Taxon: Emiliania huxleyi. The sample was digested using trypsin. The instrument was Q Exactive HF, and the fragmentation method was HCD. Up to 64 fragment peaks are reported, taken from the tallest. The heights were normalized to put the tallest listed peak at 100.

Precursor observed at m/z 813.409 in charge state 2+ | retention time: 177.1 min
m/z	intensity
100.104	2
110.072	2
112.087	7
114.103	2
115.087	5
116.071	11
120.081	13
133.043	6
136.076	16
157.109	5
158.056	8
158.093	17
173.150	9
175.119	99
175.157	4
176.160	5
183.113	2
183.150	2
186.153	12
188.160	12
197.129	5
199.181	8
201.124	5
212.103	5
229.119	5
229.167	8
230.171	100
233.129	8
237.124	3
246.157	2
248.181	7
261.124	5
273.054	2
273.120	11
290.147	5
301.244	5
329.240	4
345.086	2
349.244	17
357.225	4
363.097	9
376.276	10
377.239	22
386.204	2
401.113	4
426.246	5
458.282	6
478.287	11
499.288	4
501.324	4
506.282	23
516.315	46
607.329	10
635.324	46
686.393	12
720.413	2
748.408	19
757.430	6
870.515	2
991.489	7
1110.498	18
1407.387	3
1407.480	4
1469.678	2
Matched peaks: y1 175.119 | y2 290.147 | y4 516.315 | y8 991.489 | b1 377.239 | b2 506.282 | b3 635.324 | b4 748.408 | b7 1110.498 | y1-H2O 157.109 | y1-NH3 158.093 | y2-NH3 273.120 | y3-NH3 386.204 | y4-NH3 499.288 | a1 349.244 | a2 478.287 | a3 607.329 | a4 720.413 | internal-DL-CO 201.124 | internal-DL 229.119 | internal-C[Carbamidomethyl]SD-H2O 345.086 | internal-C[Carbamidomethyl]SD 363.097 | Imm-R-NH3 112.087 | Imm-F 120.081 | Imm-C(cam) 133.043 | cleaved tag 230.171
Putative peptide: [TMT6plex]-FEELC[Carbamidomethyl]SDLIDR
Confidence in the match: very high, 99%
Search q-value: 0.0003; Protein match: Chaperone protein dnaK (dnaK, Q4G366); Species: Emiliania huxleyi; Measured neutral mass: 1624.803 Da; Stretches of unproven order: C5-D7